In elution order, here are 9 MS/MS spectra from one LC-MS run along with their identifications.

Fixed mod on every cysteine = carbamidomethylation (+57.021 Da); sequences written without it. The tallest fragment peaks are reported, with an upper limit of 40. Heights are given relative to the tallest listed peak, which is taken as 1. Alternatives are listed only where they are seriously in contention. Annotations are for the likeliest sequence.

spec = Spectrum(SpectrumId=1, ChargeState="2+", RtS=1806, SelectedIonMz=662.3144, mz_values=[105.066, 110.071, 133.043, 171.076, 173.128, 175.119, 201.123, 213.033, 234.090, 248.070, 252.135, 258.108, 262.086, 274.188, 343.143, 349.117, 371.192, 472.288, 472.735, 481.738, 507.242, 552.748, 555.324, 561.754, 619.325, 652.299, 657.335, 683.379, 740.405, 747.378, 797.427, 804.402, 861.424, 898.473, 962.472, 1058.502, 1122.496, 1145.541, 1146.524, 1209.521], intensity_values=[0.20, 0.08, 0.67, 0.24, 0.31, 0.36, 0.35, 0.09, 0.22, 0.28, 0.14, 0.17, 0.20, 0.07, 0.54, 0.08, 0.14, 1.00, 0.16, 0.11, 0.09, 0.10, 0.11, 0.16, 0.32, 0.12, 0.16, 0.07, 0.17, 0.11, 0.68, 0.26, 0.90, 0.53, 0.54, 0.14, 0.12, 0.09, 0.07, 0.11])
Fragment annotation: 133.043: imm(C(cam)) | 173.128: a2 | 175.119: y1 | 201.123: b2 | 234.090: internal CT-CO | 248.070: internal SC | 262.086: internal CT | 274.188: y2 | 343.143: b3-H2O | 349.117: internal SCT | 472.288: y4 | 472.735: y9-H2O++ | 481.738: y9++ | 552.748: y10-H2O++ | 555.324: y5-CH4SO | 561.754: y10++ | 619.325: y5 | 683.379: y6-CH4SO | 740.405: y7-CH4SO | 747.378: y6 | 797.427: y8-CH4SO | 804.402: y7 | 861.424: y8 | 898.473: y9-CH4SO | 962.472: y9 | 1058.502: y10-CH4SO | 1122.496: y10 | 1145.541: y11-CH4SO
Proposed peptide: ISCTGGQM(ox)PTVR picked at isotope +1
Assignment confidence: 0.99

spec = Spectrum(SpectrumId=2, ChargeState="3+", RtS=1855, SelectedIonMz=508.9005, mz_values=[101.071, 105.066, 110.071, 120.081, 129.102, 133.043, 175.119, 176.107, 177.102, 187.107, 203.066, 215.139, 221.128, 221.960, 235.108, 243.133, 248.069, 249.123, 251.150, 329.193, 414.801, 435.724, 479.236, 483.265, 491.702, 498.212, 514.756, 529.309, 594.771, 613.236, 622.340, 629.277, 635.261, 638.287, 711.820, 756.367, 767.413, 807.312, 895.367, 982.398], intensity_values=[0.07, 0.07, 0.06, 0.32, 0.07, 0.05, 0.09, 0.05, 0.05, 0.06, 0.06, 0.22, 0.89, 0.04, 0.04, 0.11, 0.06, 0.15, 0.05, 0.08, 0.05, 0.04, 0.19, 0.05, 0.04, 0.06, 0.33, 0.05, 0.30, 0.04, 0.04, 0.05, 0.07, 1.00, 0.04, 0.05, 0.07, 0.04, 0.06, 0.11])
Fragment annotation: 120.081: imm(F) | 133.043: imm(C(cam)) | 175.119: y1 | 221.128: a2 | 235.108: internal FS | 248.069: internal SC | 249.123: b2 | 329.193: y3 | 435.724: y8++ | 479.236: y9++ | 514.756: y10++ | 594.771: y11++ | 622.340: y6-NH3 | 629.277: y12-H2O++ | 638.287: y12++ | 711.820: y13++
Proposed peptide: TFSCASACGPRPGR picked at isotope +1
Assignment confidence: 0.99

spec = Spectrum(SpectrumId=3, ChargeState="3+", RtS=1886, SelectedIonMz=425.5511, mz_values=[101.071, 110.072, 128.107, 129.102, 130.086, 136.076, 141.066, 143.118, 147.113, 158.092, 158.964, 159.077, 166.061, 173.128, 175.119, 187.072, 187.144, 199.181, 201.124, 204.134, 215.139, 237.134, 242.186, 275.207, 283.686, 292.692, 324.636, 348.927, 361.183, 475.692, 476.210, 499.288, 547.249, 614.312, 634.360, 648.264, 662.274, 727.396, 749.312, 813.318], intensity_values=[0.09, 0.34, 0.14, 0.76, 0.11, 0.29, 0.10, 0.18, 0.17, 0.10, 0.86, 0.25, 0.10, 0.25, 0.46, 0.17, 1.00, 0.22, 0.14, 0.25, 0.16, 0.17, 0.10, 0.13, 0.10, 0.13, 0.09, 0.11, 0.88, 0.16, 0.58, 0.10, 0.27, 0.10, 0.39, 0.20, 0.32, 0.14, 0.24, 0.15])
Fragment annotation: 158.092: y1-NH3 | 175.119: y1 | 242.186: b2 | 361.183: y3 | 476.210: y4 | 499.288: b5 | 547.249: y5 | 662.274: y6 | 727.396: b7
Proposed peptide: LKAEGLDADGER picked at isotope +1
Assignment confidence: 0.98

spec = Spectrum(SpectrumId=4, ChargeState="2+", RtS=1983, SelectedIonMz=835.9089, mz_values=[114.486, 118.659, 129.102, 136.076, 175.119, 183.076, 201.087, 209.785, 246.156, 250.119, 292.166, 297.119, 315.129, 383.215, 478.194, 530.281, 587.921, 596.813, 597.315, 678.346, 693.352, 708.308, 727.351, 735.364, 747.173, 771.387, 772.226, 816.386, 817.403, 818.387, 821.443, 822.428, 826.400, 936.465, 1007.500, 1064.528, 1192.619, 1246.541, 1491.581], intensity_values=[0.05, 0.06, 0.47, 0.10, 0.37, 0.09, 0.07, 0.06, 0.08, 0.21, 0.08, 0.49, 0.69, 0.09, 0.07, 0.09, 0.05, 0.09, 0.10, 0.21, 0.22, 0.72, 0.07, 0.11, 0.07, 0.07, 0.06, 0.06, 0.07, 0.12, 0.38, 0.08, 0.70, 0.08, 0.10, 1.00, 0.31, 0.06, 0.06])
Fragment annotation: 136.076: imm(Y) | 175.119: y1 | 183.076: b2-H2O | 201.087: b2 | 246.156: y2 | 292.166: internal YK | 297.119: b3-H2O | 315.129: b3 | 383.215: y3 | 478.194: b4 | 530.281: y4 | 596.813: y10++ | 597.315: y10++ iso1 | 678.346: y11++ | 693.352: y5 | 735.364: y12++ | 821.443: y6 | 826.400: precursor-H2O++ | 936.465: y7 | 1007.500: y8 | 1064.528: y9 | 1192.619: y10
Proposed peptide: EANYKGADKYFHAR picked at isotope +1
Assignment confidence: 0.99

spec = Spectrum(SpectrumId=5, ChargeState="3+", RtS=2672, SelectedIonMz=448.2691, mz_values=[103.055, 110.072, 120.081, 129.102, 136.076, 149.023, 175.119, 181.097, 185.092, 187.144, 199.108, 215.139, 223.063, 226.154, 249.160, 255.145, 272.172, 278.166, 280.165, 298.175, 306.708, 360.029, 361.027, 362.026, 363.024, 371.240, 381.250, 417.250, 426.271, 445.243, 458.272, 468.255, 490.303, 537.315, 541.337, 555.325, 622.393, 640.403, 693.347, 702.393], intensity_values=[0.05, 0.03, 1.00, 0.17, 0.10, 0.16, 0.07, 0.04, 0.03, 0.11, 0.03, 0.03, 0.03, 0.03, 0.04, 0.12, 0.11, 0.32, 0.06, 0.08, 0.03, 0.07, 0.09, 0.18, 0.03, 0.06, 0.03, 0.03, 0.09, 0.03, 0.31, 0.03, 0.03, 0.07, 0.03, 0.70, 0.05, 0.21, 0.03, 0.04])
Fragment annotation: 120.081: imm(F) | 175.119: y1 | 181.097: internal PT-H2O | 185.092: internal PS | 187.144: a2 | 199.108: internal PT | 215.139: b2 | 226.154: internal KP | 255.145: y2-NH3 | 272.172: y2 | 278.166: y5++ | 280.165: internal PTV-H2O | 298.175: internal PTV | 371.240: y3 | 426.271: internal KPTV | 445.243: internal PTVF | 458.272: y4 | 537.315: y5-H2O | 541.337: b5 | 555.325: y5 | 622.393: b6-H2O | 640.403: b6 | 702.393: y6
Proposed peptide: TLKPTVFPSVPR picked at isotope +1
Assignment confidence: 0.99

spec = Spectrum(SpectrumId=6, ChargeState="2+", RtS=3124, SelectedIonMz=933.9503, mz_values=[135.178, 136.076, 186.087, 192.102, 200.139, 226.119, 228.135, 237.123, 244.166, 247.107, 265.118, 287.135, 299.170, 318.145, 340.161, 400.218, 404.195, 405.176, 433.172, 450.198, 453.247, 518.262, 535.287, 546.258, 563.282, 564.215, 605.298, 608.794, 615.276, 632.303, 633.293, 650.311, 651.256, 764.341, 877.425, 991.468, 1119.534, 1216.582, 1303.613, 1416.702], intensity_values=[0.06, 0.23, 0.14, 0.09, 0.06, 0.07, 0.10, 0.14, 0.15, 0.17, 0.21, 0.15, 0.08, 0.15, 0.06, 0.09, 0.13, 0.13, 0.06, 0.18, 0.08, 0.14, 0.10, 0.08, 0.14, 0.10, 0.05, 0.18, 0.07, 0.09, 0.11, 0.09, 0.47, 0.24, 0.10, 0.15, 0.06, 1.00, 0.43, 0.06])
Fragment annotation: 136.076: imm(Y) | 186.087: internal AN | 200.139: internal NL-CO | 226.119: internal PQ | 228.135: internal NL | 237.123: a2 | 244.166: y2 | 247.107: b2-H2O | 265.118: b2 | 287.135: internal TAN | 299.170: internal ANL | 318.145: b3-H2O | 340.161: internal PQN | 400.218: internal TANL | 404.195: y3 | 433.172: b4-NH3 | 450.198: b4 | 453.247: internal PQNL | 535.287: a5 | 546.258: b5-NH3 | 563.282: b5 | 608.794: y10++ | 632.303: b6-H2O | 633.293: b6-NH3 | 650.311: b6 | 651.256: y5 | 764.341: y6 | 877.425: y7 | 991.468: y8 | 1119.534: y9 | 1216.582: y10 | 1303.613: y11 | 1416.702: y12
Proposed peptide: YTANLSPQNLISCCPK picked at isotope +1
Assignment confidence: 0.99

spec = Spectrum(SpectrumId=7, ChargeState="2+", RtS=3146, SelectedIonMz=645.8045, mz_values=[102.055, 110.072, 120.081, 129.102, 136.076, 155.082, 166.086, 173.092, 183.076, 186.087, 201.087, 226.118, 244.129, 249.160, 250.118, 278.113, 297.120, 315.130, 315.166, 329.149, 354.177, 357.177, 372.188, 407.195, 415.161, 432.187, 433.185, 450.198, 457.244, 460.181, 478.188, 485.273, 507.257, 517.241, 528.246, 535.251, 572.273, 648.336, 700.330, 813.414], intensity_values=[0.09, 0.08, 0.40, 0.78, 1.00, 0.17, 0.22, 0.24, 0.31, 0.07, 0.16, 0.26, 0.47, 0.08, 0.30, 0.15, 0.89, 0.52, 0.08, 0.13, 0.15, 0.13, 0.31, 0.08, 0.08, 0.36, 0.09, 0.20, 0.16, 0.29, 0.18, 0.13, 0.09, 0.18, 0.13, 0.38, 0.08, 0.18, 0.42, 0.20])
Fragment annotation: 102.055: a1 | 120.081: imm(F) | 136.076: imm(Y) | 166.086: y1 | 173.092: a2 | 183.076: b2-H2O | 186.087: internal AN | 201.087: b2 | 244.129: internal DK | 250.118: internal NY-CO | 278.113: internal NY | 297.120: b3-H2O | 315.130: b3 | 315.166: internal ADK | 329.149: y2 | 357.177: internal IGAD | 372.188: internal GADK | 407.195: internal DKY | 450.198: a4 | 457.244: y3 | 460.181: b4-H2O | 478.188: b4 | 572.273: y4 | 700.330: y6 | 813.414: y7
Proposed peptide: EANYIGADKYF
Assignment confidence: 0.99

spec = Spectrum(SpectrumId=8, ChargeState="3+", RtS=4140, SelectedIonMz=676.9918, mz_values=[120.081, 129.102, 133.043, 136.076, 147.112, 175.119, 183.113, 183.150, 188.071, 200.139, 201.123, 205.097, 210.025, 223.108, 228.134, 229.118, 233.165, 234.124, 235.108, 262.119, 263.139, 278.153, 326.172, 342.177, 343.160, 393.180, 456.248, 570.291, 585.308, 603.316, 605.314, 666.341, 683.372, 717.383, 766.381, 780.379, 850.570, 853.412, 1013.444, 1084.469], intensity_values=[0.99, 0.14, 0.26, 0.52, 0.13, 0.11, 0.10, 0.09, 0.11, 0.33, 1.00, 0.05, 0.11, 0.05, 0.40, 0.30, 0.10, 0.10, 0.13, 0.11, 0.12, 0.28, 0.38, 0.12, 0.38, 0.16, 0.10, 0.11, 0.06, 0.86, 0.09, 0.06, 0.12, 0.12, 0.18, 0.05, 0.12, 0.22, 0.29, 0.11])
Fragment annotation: 120.081: imm(F) | 129.102: y1-H2O | 133.043: imm(C(cam)) | 136.076: imm(Y) | 147.112: y1 | 200.139: internal LN-CO | 201.123: a2 | 228.134: internal LN | 229.118: b2 | 234.124: internal NF-CO | 262.119: internal NF | 278.153: y2 | 326.172: internal PLD | 342.177: internal NIN | 343.160: b3 | 393.180: y3 | 456.248: b4 | 570.291: b5 | 585.308: y5-H2O | 603.316: y5 | 666.341: b6-NH3 | 683.372: b6 | 766.381: y6 | 853.412: y7 | 1013.444: y8 | 1084.469: y9
Proposed peptide: DLNININFACSYPLDMK picked at isotope +1
Assignment confidence: 0.99

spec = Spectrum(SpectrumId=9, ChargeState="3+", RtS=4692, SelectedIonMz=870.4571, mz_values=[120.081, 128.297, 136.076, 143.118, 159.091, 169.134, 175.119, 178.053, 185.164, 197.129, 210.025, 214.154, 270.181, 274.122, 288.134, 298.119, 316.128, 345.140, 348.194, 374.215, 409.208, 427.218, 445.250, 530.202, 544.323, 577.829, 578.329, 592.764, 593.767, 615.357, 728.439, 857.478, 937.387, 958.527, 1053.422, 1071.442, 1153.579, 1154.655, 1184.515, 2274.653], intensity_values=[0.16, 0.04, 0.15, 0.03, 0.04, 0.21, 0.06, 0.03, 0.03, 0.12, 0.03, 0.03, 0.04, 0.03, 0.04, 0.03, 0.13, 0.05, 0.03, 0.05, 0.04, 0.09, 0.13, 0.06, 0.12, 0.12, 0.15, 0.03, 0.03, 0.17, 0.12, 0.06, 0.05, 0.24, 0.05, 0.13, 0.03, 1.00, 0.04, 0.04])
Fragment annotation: 120.081: imm(F) | 136.076: imm(Y) | 169.134: internal PV-CO | 175.119: y1 | 197.129: internal PV | 270.181: internal GIV | 345.140: b3 | 374.215: y3 | 427.218: internal PVTE | 445.250: y4 | 544.323: y5 | 577.829: y11++ | 578.329: y11++ iso1 | 615.357: y6 | 728.439: y7 | 857.478: y8 | 958.527: y9 | 1053.422: b9-H2O | 1071.442: b9 | 1154.655: y11 | 1184.515: b10
Proposed peptide: TQDVEYMFGIVGIPVTEIAVAAQR picked at isotope +2
Assignment confidence: 0.99

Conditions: The specimen is from Felis catus. AA amyloid fibrils were extracted post-mortem from the kidney of a domestic short hair cat that died of renal failure in a shelter with high AA amyloidosis prevalence. The fibril extract was analysed by cryo-EM for structure and by LC-MS/MS to identify the fibril protein (serum amyloid A). There is a single proteomics run and no comparison groups. Experimental condition: strain: domestic short hair; material: kidney; health: AA amyloidosis with renal failure; setting: animal shelter. enzyme=trypsin. The instrument was Q Exactive, and the fragmentation method was HCD.